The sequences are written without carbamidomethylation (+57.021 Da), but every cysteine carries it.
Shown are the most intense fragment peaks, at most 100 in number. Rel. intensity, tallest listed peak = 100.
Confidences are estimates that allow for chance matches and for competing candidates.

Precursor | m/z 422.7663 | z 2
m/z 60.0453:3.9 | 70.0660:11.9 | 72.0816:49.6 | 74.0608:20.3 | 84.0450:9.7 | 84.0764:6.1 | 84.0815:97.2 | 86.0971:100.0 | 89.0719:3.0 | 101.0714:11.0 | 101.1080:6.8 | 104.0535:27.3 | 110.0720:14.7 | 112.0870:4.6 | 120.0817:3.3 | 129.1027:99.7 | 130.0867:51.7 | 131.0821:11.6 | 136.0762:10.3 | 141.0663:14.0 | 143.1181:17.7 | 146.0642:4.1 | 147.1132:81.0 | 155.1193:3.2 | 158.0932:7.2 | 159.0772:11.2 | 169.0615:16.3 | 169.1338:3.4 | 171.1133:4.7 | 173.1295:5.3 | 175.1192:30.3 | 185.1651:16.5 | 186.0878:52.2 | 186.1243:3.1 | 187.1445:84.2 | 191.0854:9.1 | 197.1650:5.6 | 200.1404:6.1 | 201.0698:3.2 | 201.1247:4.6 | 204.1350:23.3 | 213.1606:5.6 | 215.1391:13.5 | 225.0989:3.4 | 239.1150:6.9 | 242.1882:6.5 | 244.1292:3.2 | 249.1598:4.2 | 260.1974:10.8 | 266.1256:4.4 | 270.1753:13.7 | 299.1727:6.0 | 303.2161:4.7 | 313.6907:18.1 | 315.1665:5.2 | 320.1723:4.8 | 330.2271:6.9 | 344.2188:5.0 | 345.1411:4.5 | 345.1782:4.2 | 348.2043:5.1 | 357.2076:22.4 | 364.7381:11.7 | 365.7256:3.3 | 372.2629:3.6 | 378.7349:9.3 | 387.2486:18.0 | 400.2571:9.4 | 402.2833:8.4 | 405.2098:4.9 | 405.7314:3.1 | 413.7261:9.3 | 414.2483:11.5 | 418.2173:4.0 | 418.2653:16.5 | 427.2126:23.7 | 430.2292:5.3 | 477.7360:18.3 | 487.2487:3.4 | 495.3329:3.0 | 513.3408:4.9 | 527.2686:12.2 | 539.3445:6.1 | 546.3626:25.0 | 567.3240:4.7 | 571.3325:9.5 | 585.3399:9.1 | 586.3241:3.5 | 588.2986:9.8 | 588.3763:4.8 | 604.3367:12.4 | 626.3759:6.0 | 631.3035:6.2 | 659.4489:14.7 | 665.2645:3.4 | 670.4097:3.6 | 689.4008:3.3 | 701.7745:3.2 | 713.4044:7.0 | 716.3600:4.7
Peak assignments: y1 +K (147.1132), y2 +I (260.1974), y4 +SA (418.2653), y5 +K (546.3626), y6 +I (659.4489), y6++ (330.2271), y7++ +N (387.2486), b2 +AN (186.0878), b3 +I (299.1727), b6 +KSA (585.3399), y1-H2O (129.1027), y1-NH3 (130.0867), y2-H2O (242.1882), y4-H2O (400.2571), y4-NH3++ (201.1247), y7-NH3++ (378.7349), b2-NH3 (169.0615), b6-H2O (567.3240), a2 (158.0932), imm S (60.0453), imm K-NH3 (84.0815), imm L/I (86.0971), imm K (101.1080)
Potential peptides:
* ANIKSAIK - 99%
Calculated mass: 843.5178 Da
Precursor error: +0.3 ppm
Share of listed intensity explained: 46%
Cleavages seen: 6 of 7
Measured neutral mass: 843.518 Da
Stretches of unproven order: S5-A6
Probable second peptide in the scan: TLVTHQTGPEGK, charge 3, m/z 423.23; its peaks: y2 (204.1350), b2 (215.1391), y4 (430.2292), y5 (487.2487), y6 (588.2986), y7 (716.3600)

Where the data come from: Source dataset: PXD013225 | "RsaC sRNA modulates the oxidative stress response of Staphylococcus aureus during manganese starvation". Species sampled: Staphylococcus aureus. Sample details: material: cytoplasmic proteins; method: label-free nanoLC-MS/MS. The peptides come from proteins digested with trypsin.